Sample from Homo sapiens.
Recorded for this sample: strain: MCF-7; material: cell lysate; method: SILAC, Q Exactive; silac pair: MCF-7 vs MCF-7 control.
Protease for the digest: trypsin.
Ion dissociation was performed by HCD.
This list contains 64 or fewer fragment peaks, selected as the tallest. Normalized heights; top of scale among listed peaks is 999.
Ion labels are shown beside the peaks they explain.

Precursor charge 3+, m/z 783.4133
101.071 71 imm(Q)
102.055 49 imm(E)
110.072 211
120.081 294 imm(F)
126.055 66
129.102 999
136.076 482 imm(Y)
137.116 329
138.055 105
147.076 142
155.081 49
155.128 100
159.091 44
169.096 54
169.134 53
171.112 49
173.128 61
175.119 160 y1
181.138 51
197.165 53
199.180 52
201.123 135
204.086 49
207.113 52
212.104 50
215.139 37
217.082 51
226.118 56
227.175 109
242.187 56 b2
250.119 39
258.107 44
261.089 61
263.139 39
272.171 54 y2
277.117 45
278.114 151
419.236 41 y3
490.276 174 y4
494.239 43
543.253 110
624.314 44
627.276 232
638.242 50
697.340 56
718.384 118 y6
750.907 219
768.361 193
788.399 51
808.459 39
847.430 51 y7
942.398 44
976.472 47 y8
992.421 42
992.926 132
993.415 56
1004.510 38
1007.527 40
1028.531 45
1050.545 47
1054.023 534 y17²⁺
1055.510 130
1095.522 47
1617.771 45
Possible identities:
* KIPKRLDEYTQEEIDAFPR | fairly high
Modified residues: none | Formula: C105H166N28O33 | Theoretical neutral mass: 2347.2172 Da | Mass error: +0.4 ppm | Bonds covered: 8 of 18 | From protein: Large ribosomal subunit protein uL13m (MRPL13, Q9BYD1) | Location: 150-168 | Species: Homo sapiens | Stretches of unproven order: K1-I2, P3-Q11, I14-D15